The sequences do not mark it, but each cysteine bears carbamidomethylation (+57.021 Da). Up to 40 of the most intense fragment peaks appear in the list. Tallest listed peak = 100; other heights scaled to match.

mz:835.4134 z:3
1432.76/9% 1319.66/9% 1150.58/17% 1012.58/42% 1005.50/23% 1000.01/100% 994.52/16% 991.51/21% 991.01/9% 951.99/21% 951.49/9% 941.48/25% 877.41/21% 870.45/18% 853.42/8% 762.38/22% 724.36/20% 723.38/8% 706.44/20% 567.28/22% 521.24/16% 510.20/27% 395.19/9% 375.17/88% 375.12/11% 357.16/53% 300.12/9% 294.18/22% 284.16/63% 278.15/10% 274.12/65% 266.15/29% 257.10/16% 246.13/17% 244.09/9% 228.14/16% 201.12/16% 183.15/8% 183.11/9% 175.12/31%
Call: LCTMPPVGTDLNTVKDQLNEMK (prob. 99%)
PTMs: only the fixed ones
Elemental formula: C105H178N28O36S3
Intensity explained: 60%
From protein: Microtubule-actin cross-linking factor 1, isoforms 6/7 (Macf1, Q69ZZ9)
Species: Mus musculus
Measured neutral mass: 2503.218 Da
Residues whose order the peaks leave open: L1-C2, P6-V7, G8-D10, N12-V14, Q17-L18, N19-E20, M21-K22
Peak annotations:
* 278.15 = y2
* 521.24 = y4
* 762.38 = y6
* 877.41 = y7
* 1005.50 = y8
* 1319.66 = y11
* 1432.76 = y12
* 853.42 = y15^2
* 951.49 = y17^2
* 1000.01 = y18^2
* 274.12 = b2
* 375.17 = b3
* 991.01 = y18-H2O^2
* 357.16 = b3-H2O
* 246.13 = a2
* 183.11 = TV-H2O internal
* 201.12 = TV internal
* 228.14 = LN internal
* 244.09 = DQ internal
* 294.18 = PPV internal
* 567.28 = PPVGTD internal
* 991.51 = y18-H2O^2 M+1

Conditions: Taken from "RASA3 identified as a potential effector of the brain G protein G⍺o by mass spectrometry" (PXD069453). The material is from Mus musculus. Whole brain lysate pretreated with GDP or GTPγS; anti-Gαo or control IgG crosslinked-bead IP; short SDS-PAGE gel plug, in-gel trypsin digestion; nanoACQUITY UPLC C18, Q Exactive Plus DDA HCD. The sample: material: whole brain lysate immunoprecipitate; treatment: anti-Gαo IP, GTPγS; dose: 100 µM nucleotide; extract: gel plug in-gel tryptic digest. Digestion: trypsin. MS/MS acquired on Q Exactive Plus.